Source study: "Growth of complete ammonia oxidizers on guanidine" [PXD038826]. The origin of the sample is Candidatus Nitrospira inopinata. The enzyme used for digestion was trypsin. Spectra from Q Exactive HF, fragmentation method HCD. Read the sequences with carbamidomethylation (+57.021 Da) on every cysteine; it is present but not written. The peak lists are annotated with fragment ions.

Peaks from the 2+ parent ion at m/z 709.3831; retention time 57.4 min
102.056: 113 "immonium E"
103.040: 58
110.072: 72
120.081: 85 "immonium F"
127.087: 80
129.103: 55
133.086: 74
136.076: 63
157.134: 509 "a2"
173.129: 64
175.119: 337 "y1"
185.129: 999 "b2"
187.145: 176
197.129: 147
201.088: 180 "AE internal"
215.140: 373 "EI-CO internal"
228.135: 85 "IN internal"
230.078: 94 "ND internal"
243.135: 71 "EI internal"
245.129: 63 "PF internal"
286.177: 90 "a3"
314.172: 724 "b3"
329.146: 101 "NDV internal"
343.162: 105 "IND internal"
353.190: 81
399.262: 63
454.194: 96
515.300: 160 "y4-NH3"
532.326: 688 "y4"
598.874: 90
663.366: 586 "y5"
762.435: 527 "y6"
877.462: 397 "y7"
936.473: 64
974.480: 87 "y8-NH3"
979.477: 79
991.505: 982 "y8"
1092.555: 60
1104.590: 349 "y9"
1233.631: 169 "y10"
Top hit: LAEINDVMPFLR (confidence 0.99)
Modifications: none | Molecular formula: C64H104N16O18S | Cleavages seen: 8 of 11 | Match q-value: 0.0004 | Source protein: 2-methylcitrate dehydratase (prpD, A0A0S4KNH1) | Species: Candidatus Nitrospira | Precursor neutral mass: 1416.752 Da